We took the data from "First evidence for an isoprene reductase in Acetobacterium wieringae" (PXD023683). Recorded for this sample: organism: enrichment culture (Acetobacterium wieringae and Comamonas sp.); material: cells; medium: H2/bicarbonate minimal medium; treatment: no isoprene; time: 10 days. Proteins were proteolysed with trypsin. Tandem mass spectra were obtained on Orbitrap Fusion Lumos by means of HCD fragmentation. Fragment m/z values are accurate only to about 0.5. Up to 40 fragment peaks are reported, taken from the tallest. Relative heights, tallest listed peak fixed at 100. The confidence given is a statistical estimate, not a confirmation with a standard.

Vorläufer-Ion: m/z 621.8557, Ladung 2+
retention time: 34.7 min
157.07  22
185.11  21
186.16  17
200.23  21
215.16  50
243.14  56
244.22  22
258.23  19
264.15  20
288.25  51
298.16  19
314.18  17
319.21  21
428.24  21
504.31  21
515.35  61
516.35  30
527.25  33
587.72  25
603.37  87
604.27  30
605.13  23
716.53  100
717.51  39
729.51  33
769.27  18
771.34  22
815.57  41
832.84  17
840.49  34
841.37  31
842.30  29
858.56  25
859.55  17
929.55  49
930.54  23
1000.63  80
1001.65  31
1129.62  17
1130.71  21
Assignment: IEANVIVTDLR
How sure: confident
Lower-ranked matches: n/a
Modified residues: none
Molecular formula: C54H95N15O18
Precursor error: -0.9 ppm
Share of listed intensity explained: 61%
Bonds covered: 9 of 10
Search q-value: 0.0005
Peak identities:
ion	m/z
y1-H2O	157.07
a2	215.16
b2	243.14
y2	288.25
b3	314.18
b4	428.24
y4	504.31
b5	527.25
y5	603.37
y5 isotope	604.27
y6	716.53
y6 isotope	717.51
y7	815.57
b8	840.49
y8	929.55
y8 isotope	930.54
y9	1000.63
y9 isotope	1001.65
y10	1129.62